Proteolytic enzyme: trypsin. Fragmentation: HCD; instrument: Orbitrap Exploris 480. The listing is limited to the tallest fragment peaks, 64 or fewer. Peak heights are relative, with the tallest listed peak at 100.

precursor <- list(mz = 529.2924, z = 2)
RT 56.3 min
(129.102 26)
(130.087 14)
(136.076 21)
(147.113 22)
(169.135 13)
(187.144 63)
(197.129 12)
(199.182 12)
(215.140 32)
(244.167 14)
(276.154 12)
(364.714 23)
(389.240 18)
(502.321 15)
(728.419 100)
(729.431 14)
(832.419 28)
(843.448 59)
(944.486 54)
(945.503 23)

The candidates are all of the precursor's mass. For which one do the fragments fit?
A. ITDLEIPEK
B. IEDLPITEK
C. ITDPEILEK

It is C, ITDPEILEK.

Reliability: high
Identified fragments: 728.419 y6; 187.144 a2; 843.448 y7; 944.486 y8; 215.140 b2; 129.102 y1-H2O; 364.714 y6++; 147.113 y1; 389.240 y3; 502.321 y4; 130.087 y1-NH3; 276.154 y2; 197.129 b2-H2O